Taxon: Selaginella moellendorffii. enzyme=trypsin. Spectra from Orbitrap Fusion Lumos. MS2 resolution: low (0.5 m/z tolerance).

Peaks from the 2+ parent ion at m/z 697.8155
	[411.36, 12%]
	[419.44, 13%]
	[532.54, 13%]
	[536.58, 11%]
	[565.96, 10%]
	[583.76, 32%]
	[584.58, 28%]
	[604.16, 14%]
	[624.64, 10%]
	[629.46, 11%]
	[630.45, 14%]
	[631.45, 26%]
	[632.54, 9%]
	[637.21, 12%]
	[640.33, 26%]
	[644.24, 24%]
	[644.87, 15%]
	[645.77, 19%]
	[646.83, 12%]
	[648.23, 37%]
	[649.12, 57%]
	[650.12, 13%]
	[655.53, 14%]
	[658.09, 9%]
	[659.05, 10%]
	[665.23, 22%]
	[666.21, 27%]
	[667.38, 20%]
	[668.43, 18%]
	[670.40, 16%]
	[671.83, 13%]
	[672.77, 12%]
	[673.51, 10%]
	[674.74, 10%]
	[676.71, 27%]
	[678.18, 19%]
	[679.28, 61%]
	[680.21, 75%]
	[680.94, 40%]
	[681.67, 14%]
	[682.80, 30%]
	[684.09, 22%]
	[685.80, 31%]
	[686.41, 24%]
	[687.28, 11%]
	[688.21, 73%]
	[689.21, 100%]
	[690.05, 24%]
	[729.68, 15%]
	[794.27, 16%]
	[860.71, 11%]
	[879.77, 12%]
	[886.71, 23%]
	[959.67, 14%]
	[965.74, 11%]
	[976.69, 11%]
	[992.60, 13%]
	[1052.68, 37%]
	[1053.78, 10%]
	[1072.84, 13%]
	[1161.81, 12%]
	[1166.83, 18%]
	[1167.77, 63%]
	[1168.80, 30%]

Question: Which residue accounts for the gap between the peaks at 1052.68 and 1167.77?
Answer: The gap comes to 115.09. The residue that fits is aspartate (D), residue mass 115.03.

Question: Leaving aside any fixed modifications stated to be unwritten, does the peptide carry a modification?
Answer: Yes, it has oxidation on M8.

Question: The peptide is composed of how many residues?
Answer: It has 13 residues.

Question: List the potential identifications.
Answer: NLDSGNDM(+15.99)IANSK
Confidence: 99%
Lower-ranked matches: -

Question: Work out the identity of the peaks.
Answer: 419.44: y4; 532.54: y5; 679.28: y6; 689.21: parent-H2O^2; 965.74: y9; 976.69: b9; 1052.68: y10; 1053.78: y10 M+1; 1161.81: b11; 1167.77: y11; 1168.80: y11 M+1

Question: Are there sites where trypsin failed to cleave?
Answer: No.

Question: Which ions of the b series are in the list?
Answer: b9 and b11.

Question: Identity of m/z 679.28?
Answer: The m/z 679.28 peak is y6, meaning the last 6 residues (MIANSK), charge 1+.